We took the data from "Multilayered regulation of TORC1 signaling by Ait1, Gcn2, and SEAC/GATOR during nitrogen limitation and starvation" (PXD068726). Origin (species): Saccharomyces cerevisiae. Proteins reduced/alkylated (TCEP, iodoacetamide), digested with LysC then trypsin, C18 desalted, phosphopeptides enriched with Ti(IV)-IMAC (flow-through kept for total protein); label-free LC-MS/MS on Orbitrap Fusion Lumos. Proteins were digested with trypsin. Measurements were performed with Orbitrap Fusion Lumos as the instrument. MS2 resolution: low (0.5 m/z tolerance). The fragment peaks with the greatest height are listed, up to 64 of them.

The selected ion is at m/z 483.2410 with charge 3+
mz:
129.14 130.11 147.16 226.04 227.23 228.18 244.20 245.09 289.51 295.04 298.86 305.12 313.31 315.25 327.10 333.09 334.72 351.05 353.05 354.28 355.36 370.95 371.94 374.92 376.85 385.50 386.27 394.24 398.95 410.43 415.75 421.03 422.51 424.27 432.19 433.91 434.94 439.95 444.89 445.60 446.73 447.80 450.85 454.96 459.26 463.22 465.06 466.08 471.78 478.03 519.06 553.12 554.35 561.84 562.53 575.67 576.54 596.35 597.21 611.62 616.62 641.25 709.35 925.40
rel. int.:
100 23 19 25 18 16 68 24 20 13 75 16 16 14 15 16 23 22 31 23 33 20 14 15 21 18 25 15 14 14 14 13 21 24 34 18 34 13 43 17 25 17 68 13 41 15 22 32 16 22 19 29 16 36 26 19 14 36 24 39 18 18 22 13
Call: KVS(ph)QESLHSQPK
How sure: 0.90
Alternatives: KVSQES(ph)LHSQPK, probability 0.05
The fragments leave the site open.
Chemical formula: C58H99N18O23P
Precursor mass error: +9.9 ppm
Cleavages seen: 7 of 11
Residues whose order the peaks leave open: K1-Q4, S9-Q10
Fragment assignments under the best match: y1-H2O 129.14 | y1 147.16 | y2 244.20 | y5++ 298.86 | y6++ 355.36 | y7++ 398.95 | precursor-H3PO4+++ 450.85 | y4 459.26 | y8++ 463.22 | y10-H3PO4++ 561.84 | y5 596.35 | y11-H3PO4++ 611.62 | y6 709.35 | y8 925.40